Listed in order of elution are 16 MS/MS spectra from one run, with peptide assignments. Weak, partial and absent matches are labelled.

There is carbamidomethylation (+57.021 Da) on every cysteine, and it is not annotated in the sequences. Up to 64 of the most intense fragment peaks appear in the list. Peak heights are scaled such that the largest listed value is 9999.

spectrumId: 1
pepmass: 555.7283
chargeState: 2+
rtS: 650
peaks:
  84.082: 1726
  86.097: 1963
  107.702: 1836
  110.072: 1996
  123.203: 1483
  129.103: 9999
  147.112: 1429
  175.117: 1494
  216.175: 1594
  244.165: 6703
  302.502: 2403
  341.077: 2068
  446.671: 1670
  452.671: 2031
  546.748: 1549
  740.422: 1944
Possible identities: none found
Observed mass: 1109.442 Da

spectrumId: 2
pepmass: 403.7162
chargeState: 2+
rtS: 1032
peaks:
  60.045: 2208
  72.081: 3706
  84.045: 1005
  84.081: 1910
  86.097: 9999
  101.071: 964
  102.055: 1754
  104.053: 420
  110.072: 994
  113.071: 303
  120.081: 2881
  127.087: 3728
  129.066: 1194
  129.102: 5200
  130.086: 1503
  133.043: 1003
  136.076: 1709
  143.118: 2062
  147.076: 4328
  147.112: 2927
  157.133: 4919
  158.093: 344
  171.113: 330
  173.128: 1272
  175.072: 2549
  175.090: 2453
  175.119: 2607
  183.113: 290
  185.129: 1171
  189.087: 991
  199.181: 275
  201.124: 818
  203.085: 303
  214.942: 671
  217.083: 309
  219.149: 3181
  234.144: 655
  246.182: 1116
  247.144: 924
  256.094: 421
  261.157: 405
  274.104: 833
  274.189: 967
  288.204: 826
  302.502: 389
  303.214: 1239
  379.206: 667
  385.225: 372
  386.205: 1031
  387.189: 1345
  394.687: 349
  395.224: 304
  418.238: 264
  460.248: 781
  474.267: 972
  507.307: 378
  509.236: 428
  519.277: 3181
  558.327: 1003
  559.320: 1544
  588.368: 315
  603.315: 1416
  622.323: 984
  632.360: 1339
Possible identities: {"SSIDSAVK": "55%", "other": "45%"}
Observed mass: 805.418 Da
What each peak is: 60.045 -> a_1, 72.081 -> imm. V, 84.081 -> imm. K-17, 86.097 -> imm. L/I, 129.102 -> y_1-18, 130.086 -> y_1-17, 147.076 -> a_2, 147.112 -> y_1, 175.072 -> b_2, 246.182 -> y_2, 256.094 -> internal DSA-18, 274.104 -> internal DSA, 387.189 -> internal IDSA, 519.277 -> y_5, 632.360 -> y_6

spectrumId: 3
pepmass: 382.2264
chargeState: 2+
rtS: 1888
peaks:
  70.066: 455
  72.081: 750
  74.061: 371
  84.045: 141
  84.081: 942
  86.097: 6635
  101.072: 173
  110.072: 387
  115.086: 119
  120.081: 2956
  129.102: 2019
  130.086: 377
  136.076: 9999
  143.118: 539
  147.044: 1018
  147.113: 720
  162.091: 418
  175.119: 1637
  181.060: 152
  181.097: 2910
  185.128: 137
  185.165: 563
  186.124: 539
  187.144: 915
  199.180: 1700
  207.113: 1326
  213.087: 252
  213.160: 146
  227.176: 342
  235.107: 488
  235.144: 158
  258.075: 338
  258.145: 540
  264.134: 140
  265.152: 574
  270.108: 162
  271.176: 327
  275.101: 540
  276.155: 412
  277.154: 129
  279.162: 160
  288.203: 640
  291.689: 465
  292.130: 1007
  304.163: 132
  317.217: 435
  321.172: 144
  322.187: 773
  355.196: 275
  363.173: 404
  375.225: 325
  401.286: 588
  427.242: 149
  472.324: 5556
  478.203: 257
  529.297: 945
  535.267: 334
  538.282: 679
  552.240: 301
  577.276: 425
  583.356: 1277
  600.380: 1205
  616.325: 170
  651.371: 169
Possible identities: none found
Observed mass: 762.438 Da

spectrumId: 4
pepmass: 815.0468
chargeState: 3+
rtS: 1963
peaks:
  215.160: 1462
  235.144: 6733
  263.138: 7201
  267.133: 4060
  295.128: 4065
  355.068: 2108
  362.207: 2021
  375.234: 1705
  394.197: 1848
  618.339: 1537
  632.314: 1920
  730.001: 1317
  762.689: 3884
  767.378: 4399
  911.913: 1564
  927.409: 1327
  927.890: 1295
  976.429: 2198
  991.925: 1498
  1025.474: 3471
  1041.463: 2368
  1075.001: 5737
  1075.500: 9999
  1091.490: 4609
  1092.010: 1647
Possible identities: unassigned
Observed mass: 2442.119 Da

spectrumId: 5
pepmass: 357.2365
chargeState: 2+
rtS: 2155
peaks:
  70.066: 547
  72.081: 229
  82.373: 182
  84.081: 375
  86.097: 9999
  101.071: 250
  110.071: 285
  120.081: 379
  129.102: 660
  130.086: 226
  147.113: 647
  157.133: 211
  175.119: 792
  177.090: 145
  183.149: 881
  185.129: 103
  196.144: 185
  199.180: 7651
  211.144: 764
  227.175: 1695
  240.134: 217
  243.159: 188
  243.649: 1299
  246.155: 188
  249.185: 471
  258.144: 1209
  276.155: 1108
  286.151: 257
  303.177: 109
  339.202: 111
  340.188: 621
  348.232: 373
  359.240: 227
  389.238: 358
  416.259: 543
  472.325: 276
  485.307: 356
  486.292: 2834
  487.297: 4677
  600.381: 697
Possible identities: {"LLAVAAR": "75%", "other": "25%"}
Observed mass: 712.458 Da
What each peak is: 72.081 -> imm. V, 86.097 -> imm. L/I, 157.133 -> internal LA-28, 175.119 -> y_1, 185.129 -> internal LA, 199.180 -> a_2, 227.175 -> b_2, 246.155 -> y_2, 348.232 -> parent-18^2+, 416.259 -> y_4, 487.297 -> y_5, 600.381 -> y_6

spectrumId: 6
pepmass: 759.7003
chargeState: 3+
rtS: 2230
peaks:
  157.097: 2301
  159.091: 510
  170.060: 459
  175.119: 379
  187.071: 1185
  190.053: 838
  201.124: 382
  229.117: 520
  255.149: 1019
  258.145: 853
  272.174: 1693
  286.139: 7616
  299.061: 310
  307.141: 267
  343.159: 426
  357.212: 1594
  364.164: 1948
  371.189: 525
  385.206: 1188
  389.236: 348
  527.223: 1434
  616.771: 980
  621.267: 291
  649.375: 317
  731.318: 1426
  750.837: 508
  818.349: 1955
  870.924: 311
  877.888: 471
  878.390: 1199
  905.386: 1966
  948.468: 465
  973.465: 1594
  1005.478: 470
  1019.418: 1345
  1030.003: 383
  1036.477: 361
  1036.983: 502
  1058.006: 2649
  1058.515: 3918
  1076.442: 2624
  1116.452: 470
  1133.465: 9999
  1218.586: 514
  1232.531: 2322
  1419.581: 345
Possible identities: unassigned
Observed mass: 2276.079 Da

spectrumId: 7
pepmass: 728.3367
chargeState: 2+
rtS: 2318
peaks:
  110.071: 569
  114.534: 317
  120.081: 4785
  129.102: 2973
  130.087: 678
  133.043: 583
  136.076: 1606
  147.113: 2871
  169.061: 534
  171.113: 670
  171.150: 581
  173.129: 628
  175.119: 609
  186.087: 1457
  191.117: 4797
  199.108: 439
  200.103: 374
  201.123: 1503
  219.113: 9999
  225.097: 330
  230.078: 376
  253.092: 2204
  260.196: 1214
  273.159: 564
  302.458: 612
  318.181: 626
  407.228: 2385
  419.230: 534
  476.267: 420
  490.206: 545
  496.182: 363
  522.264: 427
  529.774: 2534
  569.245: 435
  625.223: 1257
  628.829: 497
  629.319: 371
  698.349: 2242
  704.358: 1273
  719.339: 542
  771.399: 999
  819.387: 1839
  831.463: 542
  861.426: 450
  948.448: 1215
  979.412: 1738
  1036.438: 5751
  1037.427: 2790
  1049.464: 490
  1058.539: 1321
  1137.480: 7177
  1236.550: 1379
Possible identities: {"FAVTGCDNNSELK with an M+1 precursor": "90%"}
Theoretical neutral mass: 1453.6507 Da
Observed mass: 1454.659 Da (M+1 peak)
What each peak is: 120.081 -> imm. F, 129.102 -> y_1-18, 130.087 -> y_1-17, 133.043 -> imm. C(cam), 147.113 -> y_1, 171.113 -> internal AV, 173.129 -> internal VT-28, 191.117 -> a_2, 201.123 -> internal VT, 219.113 -> b_2, 230.078 -> internal DN, 260.196 -> y_2, 318.181 -> b_3, 419.230 -> b_4, 476.267 -> y_4, 490.206 -> y_8^2+, 569.245 -> y_10^2+, 704.358 -> y_6, 819.387 -> y_7, 1036.438 -> y_9, 1137.480 -> y_10, 1236.550 -> y_11

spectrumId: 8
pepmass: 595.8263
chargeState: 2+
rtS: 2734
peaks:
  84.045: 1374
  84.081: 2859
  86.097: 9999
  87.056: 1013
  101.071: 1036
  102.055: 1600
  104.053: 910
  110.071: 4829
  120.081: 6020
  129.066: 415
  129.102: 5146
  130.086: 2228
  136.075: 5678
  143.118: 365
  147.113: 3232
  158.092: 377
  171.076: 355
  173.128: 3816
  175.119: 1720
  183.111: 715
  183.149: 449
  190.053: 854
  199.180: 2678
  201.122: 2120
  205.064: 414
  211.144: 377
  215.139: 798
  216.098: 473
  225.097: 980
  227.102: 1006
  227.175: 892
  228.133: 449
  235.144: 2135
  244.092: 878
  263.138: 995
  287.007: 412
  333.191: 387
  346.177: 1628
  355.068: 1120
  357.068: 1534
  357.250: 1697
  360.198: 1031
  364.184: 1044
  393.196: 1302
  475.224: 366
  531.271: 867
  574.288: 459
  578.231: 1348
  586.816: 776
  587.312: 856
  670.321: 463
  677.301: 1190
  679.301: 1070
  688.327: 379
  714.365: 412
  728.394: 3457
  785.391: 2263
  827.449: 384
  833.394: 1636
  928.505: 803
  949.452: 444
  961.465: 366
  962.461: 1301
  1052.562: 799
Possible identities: {"VYTVPELQNK": "40%", "other": "60%"}
Observed mass: 1189.638 Da
What each peak is: 84.045 -> imm. E-18, 84.081 -> imm. K-17, 86.097 -> imm. L/I, 87.056 -> imm. N, 101.071 -> imm. Q, 102.055 -> imm. E, 129.102 -> y_1-18, 130.086 -> y_1-17, 136.075 -> imm. Y, 147.113 -> y_1, 235.144 -> a_2, 263.138 -> b_2, 346.177 -> b_3-18, 364.184 -> b_3, 586.816 -> parent-18^2+, 587.312 -> parent-17^2+, 728.394 -> y_6, 827.449 -> y_7, 928.505 -> y_8

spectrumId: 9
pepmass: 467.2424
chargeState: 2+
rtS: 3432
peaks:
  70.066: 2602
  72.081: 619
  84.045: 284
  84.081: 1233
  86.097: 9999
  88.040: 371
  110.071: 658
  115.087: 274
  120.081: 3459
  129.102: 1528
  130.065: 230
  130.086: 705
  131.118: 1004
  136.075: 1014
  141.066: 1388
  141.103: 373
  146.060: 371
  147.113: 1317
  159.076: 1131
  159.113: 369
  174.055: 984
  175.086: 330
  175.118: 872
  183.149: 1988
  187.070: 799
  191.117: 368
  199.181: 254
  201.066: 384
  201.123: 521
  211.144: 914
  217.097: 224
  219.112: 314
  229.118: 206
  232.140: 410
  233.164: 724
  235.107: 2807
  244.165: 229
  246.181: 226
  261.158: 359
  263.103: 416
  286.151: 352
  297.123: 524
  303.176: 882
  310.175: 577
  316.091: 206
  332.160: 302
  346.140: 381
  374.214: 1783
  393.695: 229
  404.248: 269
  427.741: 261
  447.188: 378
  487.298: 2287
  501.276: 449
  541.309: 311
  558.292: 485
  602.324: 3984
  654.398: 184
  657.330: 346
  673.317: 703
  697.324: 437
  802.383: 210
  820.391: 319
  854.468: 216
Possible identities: no reliable match
Observed mass: 932.470 Da

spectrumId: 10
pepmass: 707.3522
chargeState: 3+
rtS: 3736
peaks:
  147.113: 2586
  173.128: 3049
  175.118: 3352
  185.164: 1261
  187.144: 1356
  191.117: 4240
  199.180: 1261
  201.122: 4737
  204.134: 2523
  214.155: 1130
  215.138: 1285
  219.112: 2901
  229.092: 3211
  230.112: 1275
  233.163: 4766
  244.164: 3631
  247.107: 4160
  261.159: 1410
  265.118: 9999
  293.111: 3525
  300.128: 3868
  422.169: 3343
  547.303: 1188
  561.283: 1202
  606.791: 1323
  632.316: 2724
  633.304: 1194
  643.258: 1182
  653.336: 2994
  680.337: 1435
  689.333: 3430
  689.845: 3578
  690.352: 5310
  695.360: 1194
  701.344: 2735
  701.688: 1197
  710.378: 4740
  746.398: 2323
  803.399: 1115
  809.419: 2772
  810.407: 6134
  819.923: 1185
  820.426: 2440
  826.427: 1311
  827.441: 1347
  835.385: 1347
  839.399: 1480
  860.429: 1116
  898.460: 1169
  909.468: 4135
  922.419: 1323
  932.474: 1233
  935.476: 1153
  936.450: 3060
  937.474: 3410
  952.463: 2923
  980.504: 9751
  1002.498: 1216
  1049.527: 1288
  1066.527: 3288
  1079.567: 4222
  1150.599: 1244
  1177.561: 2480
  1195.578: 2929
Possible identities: {"QEEDSLLKGM[+15.9949]IDLAESTPK": "65%", "other": "35%"}
Observed mass: 2119.035 Da
What each peak is: 147.113 -> y_1, 230.112 -> a_2, 244.164 -> y_2, 561.283 -> y_5, 632.316 -> y_6, 653.336 -> y_12^2+, 701.344 -> parent-18^3+, 860.429 -> y_8, 1177.561 -> y_11

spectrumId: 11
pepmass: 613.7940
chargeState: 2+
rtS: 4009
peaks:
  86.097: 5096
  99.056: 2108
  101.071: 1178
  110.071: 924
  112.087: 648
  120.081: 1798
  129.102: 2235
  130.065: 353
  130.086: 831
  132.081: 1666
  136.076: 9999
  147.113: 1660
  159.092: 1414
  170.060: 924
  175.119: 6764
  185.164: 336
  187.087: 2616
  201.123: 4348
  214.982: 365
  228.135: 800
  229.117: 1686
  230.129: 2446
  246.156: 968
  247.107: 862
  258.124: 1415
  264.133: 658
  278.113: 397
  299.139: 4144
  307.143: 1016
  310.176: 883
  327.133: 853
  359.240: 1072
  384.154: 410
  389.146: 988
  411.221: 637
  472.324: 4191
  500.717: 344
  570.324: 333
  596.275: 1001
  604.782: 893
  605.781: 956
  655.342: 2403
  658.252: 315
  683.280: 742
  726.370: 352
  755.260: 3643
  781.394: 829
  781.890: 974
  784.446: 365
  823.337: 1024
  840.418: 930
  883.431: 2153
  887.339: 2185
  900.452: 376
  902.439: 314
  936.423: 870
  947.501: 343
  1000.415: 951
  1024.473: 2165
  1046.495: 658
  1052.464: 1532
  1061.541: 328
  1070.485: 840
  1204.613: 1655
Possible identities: no reliable match
Observed mass: 1225.573 Da

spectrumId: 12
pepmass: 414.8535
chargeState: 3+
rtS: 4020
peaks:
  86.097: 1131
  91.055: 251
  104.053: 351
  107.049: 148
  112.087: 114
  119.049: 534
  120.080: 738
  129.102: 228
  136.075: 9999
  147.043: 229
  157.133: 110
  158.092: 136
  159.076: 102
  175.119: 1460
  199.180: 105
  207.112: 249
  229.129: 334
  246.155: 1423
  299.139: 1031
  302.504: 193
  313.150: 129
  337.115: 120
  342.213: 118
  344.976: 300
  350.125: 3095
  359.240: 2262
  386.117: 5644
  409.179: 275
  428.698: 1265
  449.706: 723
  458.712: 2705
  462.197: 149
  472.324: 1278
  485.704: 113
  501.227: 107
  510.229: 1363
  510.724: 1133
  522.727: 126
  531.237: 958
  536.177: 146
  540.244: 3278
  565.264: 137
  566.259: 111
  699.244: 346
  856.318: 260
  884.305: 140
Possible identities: not identified
Observed mass: 1241.539 Da

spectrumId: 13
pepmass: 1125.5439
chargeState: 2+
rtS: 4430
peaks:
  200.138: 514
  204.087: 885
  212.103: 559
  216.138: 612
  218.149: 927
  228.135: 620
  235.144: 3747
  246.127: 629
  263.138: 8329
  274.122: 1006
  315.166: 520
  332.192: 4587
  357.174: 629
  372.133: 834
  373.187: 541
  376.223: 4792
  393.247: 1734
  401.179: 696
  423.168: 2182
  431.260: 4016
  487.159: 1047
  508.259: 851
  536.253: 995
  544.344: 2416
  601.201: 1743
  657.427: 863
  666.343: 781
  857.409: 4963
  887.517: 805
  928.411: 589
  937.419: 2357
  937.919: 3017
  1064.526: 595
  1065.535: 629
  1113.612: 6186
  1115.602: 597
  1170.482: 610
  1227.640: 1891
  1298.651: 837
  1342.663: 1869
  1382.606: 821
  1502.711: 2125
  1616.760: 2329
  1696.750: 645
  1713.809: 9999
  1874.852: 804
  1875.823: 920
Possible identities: {"YVLCPNCDNPETELLVNAK with an M+1 precursor": "90%"}
Theoretical neutral mass: 2248.0504 Da
Observed mass: 2249.073 Da (M+1 peak)
What each peak is: 200.138 -> y_2-18, 212.103 -> internal PN, 218.149 -> y_2, 235.144 -> a_2, 246.127 -> internal LC-28, 263.138 -> b_2, 274.122 -> internal LC, 315.166 -> y_3-17, 332.192 -> y_3, 372.133 -> internal CPN, 373.187 -> internal VLC, 376.223 -> b_3, 431.260 -> y_4, 487.159 -> internal PNCD, 508.259 -> a_4, 536.253 -> b_4, 544.344 -> y_5, 601.201 -> internal PNCDN, 657.427 -> y_6, 857.409 -> y_15^2+, 887.517 -> y_8, 928.411 -> y_16-18^2+, 937.419 -> y_16^2+, 937.919 -> y_16^2+ iso1, 1113.612 -> y_10, 1502.711 -> y_13, 1616.760 -> y_14, 1713.809 -> y_15

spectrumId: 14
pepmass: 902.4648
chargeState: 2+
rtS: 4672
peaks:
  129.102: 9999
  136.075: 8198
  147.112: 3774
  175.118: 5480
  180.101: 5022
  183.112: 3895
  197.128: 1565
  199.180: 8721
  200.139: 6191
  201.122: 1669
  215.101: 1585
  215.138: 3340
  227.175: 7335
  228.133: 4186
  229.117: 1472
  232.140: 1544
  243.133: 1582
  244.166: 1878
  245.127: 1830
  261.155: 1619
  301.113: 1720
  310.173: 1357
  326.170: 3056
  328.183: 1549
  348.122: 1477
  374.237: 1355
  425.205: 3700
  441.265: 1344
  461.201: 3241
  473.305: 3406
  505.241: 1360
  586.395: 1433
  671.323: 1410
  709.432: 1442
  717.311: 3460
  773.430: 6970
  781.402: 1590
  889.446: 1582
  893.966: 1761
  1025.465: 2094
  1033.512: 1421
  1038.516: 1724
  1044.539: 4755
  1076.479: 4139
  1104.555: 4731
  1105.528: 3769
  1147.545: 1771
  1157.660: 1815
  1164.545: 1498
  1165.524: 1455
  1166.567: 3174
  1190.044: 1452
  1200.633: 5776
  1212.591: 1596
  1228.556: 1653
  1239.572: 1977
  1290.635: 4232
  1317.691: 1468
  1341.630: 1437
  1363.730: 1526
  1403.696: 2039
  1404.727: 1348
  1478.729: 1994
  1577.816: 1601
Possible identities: no reliable match
Observed mass: 1802.915 Da

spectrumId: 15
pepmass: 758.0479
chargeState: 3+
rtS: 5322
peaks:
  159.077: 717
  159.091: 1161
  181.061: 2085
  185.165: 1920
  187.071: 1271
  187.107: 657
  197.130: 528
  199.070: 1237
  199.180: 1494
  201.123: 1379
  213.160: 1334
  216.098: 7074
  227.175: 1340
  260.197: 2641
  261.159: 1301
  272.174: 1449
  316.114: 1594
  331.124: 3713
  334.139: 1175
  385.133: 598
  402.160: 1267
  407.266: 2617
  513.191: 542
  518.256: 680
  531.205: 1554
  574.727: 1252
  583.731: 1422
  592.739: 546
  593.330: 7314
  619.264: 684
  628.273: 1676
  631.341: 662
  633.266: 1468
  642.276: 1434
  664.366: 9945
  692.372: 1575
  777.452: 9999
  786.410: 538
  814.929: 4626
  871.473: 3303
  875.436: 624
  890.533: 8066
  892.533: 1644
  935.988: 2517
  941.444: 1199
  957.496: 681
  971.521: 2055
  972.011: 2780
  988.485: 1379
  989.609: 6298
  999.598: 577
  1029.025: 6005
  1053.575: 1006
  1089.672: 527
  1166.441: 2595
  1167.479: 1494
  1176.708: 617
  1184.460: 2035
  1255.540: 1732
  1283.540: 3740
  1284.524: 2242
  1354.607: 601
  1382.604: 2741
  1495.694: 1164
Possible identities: unassigned
Observed mass: 2271.122 Da

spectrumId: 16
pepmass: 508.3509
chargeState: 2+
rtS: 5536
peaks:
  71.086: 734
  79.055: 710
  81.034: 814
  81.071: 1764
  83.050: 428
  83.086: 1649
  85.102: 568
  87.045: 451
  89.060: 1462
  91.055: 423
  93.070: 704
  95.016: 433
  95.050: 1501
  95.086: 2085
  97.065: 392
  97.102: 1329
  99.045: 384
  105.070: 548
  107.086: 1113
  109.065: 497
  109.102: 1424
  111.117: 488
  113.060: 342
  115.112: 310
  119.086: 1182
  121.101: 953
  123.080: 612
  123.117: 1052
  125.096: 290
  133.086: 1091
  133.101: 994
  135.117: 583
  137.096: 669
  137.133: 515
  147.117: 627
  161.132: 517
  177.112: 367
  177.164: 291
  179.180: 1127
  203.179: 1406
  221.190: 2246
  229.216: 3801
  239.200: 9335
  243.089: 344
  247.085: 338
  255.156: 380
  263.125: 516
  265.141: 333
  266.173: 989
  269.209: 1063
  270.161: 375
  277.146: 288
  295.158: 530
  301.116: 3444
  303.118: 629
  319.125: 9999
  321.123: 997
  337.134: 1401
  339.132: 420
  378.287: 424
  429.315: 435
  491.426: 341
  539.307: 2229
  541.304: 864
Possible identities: no reliable match
Observed mass: 1014.687 Da

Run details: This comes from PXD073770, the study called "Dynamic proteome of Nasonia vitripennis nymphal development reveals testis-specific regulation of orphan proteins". Taxon: Nasonia vitripennis. Digestion of the proteins employed trypsin. The mass spectrometer used for acquisition was Q Exactive HF.